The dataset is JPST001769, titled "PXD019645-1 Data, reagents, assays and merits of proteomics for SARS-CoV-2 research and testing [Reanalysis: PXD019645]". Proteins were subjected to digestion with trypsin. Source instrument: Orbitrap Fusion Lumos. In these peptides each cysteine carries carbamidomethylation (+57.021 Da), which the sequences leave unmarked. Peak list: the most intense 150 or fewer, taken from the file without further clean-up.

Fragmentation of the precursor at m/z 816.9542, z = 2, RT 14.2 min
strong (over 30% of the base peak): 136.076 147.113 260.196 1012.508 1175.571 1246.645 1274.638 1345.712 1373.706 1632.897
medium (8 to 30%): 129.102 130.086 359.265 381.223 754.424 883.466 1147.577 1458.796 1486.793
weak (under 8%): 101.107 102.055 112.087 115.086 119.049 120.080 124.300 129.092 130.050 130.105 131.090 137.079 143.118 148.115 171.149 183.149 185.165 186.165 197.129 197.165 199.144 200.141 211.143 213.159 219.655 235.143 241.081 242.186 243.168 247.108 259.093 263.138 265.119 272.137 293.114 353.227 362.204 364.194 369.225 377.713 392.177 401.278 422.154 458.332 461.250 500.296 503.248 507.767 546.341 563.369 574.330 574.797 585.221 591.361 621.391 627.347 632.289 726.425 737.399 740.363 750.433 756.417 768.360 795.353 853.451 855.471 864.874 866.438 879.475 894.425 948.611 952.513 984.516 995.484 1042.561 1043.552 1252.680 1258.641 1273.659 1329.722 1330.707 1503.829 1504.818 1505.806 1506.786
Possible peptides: {"[-17.0265]-QLRPLYEEYVVLK": "very high"}
Mods: cyclisation to pyroglutamate on the N-terminus
Calculated mass: 1631.8923 Da
Mass error: +1.0 ppm
Intensity explained: 96%
Cleavages seen: 9 of 12
Order not fixed by the main ion series: Q1-R3, P4-L5
Annotated peaks: imm(K) (101.107), imm(E) (102.055), imm(R-NH3) (112.087), y1-H2O (129.102), y1-NH3 (130.086), y1-H2O+i (130.105), y1-NH3+i (131.090), imm(Y) (136.076), imm(Y)+i (137.079), y1 (147.113), y1+i (148.115), internal VV-CO (171.149), internal PL-CO (183.149), internal VL-CO (185.165), a2 (197.129), internal VV (199.144), internal PL (211.143), internal VL (213.159), internal YV-CO (235.143), internal EE-H2O (241.081), y2-H2O (242.186), y2-NH3 (243.168), internal EE (259.093), y2 (260.196), internal YV (263.138), internal YE-CO (265.119), internal YE (293.114), a3 (353.227), y3 (359.265), internal YVV (362.204), b3-NH3 (364.194), b6²⁺ (377.713), b3 (381.223), internal YEE (422.154), y4 (458.332), b4-NH3 (461.250), internal PLYE (503.248), a5 (563.369), b5-NH3 (574.330), internal YEEY (585.221), b5 (591.361), y5 (621.391), internal PLYEE (632.289), a6 (726.425), b6-NH3 (737.399), y6 (750.433), b6 (754.424), internal PLYEEY (795.353), a7 (855.471), b7-NH3 (866.438), y7 (879.475), b7 (883.466), a8 (984.516), b8-NH3 (995.484), b8 (1012.508), a9 (1147.577), b9 (1175.571), a10 (1246.645), y10 (1252.680), b10 (1274.638), a11 (1345.712), b11 (1373.706), a12 (1458.796), b12 (1486.793), prec (1632.897)